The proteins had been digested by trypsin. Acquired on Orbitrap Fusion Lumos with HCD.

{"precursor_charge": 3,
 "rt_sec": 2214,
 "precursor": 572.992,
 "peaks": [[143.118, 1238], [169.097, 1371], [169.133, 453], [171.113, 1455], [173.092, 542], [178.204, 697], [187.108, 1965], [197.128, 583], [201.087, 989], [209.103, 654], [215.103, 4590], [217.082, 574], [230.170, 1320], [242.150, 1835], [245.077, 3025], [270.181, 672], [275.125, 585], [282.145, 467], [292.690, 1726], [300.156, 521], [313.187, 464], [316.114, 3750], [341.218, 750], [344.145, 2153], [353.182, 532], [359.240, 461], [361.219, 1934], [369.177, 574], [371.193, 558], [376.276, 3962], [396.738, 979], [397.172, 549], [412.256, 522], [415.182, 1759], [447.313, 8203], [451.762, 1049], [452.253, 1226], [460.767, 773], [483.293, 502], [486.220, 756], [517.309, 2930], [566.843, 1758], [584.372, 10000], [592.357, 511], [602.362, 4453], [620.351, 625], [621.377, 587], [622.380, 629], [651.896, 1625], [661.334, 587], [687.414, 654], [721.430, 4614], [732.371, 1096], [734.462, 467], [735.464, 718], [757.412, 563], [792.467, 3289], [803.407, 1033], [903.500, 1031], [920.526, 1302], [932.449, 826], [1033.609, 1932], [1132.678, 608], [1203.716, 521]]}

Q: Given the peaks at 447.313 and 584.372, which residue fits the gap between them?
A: The step is 137.059; histidine (H) has residue mass 137.059 and matches it.

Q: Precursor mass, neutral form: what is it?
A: The neutral mass is 1715.954 Da, from (m/z − 1.00728) × 3.

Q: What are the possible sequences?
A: VDEAVAVLQAHHAK[TMT6plex]
How sure: very strong, 99%
Runners-up: none in contention

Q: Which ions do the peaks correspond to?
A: 376.276 = y1 +K[TMT6plex], 447.313 = y2 +A, 584.372 = y3 +H, 292.690 = y3^2, 721.430 = y4 +H, 361.219 = y4^2, 792.467 = y5 +A, 396.738 = y5^2, 920.526 = y6 +Q, 460.767 = y6^2, 1033.609 = y7 +L, 517.309 = y7^2, 1132.678 = y8 +V, 566.843 = y8^2, 1203.716 = y9 +A, 602.362 = y9^2, 651.896 = y10^2 +V, 687.414 = y11^2 +A, 215.103 = b2 +VD, 344.145 = b3 +E, 415.182 = b4 +A, 903.500 = y6-NH3, 452.253 = y6-NH3^2, 397.172 = b4-H2O, 187.108 = a2, 143.118 = internal AV-CO, 171.113 = internal AV, 173.092 = internal EA-CO, 201.087 = internal EA, 209.103 = internal AH, 217.082 = internal DE-CO, 242.150 = internal LQ, 245.077 = internal DE, 270.181 = internal VAV, 275.125 = internal HH, 282.145 = internal EAV-H2O, 300.156 = internal EAV, 313.187 = internal LQA, 316.114 = internal DEA, 341.218 = internal VLQ, 371.193 = internal EAVA, 412.256 = internal AVLQ, 230.170 = cleaved tag

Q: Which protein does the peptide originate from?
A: Polyadenylate-binding protein (Pabpc4, Q6PHQ9), residues 632 to 645.

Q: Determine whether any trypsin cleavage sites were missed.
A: None.